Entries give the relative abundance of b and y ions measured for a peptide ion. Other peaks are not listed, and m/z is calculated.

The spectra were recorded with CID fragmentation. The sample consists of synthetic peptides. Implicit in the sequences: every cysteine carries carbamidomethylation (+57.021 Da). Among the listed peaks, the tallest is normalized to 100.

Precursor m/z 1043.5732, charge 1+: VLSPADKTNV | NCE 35
461.2718 ... 18 y4 / 468.2816 ... 2 b5 / 576.2988 ... 17 y5 / 583.3086 ... 11 b6 / 647.3359 ... 3 y6 / 711.4036 ... 23 b7 / 744.3887 ... 100 y7 / 812.4512 ... 56 b8
831.4207 ... 62 y8 / 926.4942 ... 45 b9 / 944.5048 ... 11 y9

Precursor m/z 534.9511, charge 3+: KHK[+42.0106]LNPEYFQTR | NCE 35
175.1190 ... 1 y1 / 266.1612 ... 2 b2 / 276.1666 ... 8 y2 / 332.2005 ... 9 b5^2 / 357.6821 ... 7 y5^2 / 380.7269 ... 7 b6^2 / 404.2252 ... 16 y3 / 422.2034 ... 2 y6^2
436.2667 ... 6 b3 / 445.2481 ... 73 b7^2 / 470.7298 ... 100 y7^2 / 526.7798 ... 49 b8^2 / 527.7513 ... 7 y8^2 / 549.3508 ... 11 b4 / 551.2936 ... 46 y4 / 600.3140 ... 8 b9^2
663.3937 ... 39 b5 / 664.3433 ... 18 b10^2 / 669.3461 ... 5 y10^2 / 714.3569 ... 91 y5 / 714.8671 ... 24 b11^2 / 737.8755 ... 4 y11^2 / 843.3995 ... 5 y6 / 889.4890 ... 7 b7
940.4523 ... 15 y7 / 1052.5524 ... 2 b8 / 1054.4952 ... 1 y8

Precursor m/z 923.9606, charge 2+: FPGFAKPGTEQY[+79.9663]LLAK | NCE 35
302.1499 ... 5 b3 / 331.2340 ... 3 y3 / 444.3181 ... 2 y4 / 449.2183 ... 4 b4 / 520.2554 ... 16 b5 / 580.7904 ... 2 b11^2 / 600.2890 ... 3 y10^2 / 648.3504 ... 36 b6
664.3365 ... 10 y11^2 / 687.3477 ... 3 y5 / 699.8550 ... 6 y12^2 / 702.3052 ... 5 b12^2 / 745.4032 ... 5 b7 / 758.8472 ... 5 b13^2 / 773.3893 ... 13 y13^2 / 801.9000 ... 88 y14^2
802.4246 ... 97 b8 / 815.4063 ... 8 y6 / 850.4264 ... 17 y15^2 / 903.4723 ... 3 b9 / 1032.5149 ... 4 b10 / 1045.4966 ... 3 y8 / 1102.5181 ... 12 y9 / 1160.5735 ... 2 b11
1199.5708 ... 100 y10 / 1327.6658 ... 7 y11 / 1398.7029 ... 4 y12 / 1403.6031 ... 1 b12 / 1516.6873 ... 3 b13 / 1545.7712 ... 1 y13 / 1602.7927 ... 2 y14 / 1629.7712 ... 3 b14
1700.8083 ... 2 b15

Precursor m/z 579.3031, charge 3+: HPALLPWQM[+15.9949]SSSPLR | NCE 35
175.1190 ... 3 y1 / 235.1190 ... 11 b2 / 236.6475 ... 1 y4^2 / 288.2030 ... 3 y2 / 306.1561 ... 1 b3 / 315.1921 ... 7 b6^2 / 385.2558 ... 29 y3 / 397.1973 ... 27 y7^2
408.2318 ... 29 b7^2 / 419.2401 ... 7 b4 / 461.2266 ... 39 y8^2 / 472.2878 ... 100 y4 / 532.3242 ... 99 b5 / 545.7787 ... 84 b9^2 / 554.2662 ... 5 y9^2 / 559.3198 ... 49 y5
589.2948 ... 47 b10^2 / 602.7926 ... 85 y10^2 / 629.3770 ... 12 b6 / 632.8108 ... 21 b11^2 / 646.3519 ... 64 y6 / 659.3347 ... 12 y11^2 / 676.3268 ... 21 b12^2 / 715.8766 ... 3 y12^2
724.8532 ... 1 b13^2 / 751.3952 ... 7 y13^2 / 781.3952 ... 17 b14^2 / 793.3873 ... 72 y7 / 799.9216 ... 1 y14^2 / 815.4563 ... 37 b7 / 921.4459 ... 11 y8 / 943.5148 ... 19 b8
1090.5503 ... 1 b9

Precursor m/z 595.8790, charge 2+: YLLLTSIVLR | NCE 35
175.1190 ... 2 y1 / 277.1547 ... 47 b2 / 288.2030 ... 10 y2 / 387.2714 ... 31 y3 / 390.2387 ... 40 b3 / 457.8053 ... 10 y8^2 / 500.3555 ... 37 y4 / 503.3228 ... 23 b4
514.3474 ... 2 y9^2 / 587.3875 ... 84 y5 / 604.3705 ... 9 b5 / 688.4352 ... 91 y6 / 691.4025 ... 14 b6 / 801.5193 ... 66 y7 / 804.4866 ... 13 b7 / 903.5550 ... 6 b8
914.6033 ... 100 y8 / 1016.6390 ... 4 b9 / 1027.6874 ... 2 y9

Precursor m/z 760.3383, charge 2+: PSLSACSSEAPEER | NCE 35
298.1761 ... 4 b3 / 304.1616 ... 19 y2 / 385.2082 ... 5 b4 / 433.2041 ... 2 y3 / 456.2453 ... 6 b5 / 530.2569 ... 100 y4 / 532.7193 ... 2 y9^2 / 601.2940 ... 62 y5
616.2759 ... 7 b6 / 668.2959 ... 8 y12^2 / 703.3079 ... 4 b7 / 711.8119 ... 1 y13^2 / 730.3366 ... 20 y6 / 790.3400 ... 2 b8 / 817.3687 ... 34 y7 / 904.4007 ... 54 y8
919.3826 ... 17 b9 / 990.4197 ... 34 b10 / 1064.4313 ... 68 y9 / 1087.4724 ... 1 b11 / 1135.4684 ... 34 y10 / 1216.5150 ... 9 b12 / 1222.5005 ... 40 y11 / 1335.5845 ... 9 y12
1345.5576 ... 4 b13 / 1422.6166 ... 4 y13